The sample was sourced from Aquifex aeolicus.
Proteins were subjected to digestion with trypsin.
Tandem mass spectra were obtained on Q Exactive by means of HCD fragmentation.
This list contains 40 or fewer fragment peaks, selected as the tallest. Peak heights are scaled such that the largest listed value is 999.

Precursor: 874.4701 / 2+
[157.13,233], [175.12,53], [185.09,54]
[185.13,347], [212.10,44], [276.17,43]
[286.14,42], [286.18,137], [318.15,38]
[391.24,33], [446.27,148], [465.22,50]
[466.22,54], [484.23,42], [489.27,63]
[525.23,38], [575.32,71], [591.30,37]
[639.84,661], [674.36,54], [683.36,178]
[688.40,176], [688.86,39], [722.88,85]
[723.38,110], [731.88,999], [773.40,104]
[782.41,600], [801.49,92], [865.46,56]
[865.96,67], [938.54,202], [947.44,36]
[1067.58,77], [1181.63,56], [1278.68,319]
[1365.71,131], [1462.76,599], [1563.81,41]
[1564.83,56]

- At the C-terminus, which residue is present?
  That is arginine (R).

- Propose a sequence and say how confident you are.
  AITPSPNEHILEGITR
Match confidence: near certain

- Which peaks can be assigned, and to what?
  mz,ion
731.88,y13^2+
639.84,y11^2+
782.41,y14^2+
1462.76,y13
185.13,b2
1278.68,y11
157.13,a2
938.54,y8
683.36,y12^2+
688.40,y6
446.27,y4
286.18,b3
1365.71,y12
723.38,y13-17^2+
773.40,y14-18^2+
801.49,y7
722.88,y13-18^2+
1067.58,y9
575.32,y5
865.96,prec-17^2+
865.46,prec-18^2+
1181.63,y10
185.09,internal PS
674.36,y12-18^2+
175.12,y1
212.10,internal PN
276.17,y2
1563.81,y14
525.23,internal PSPNE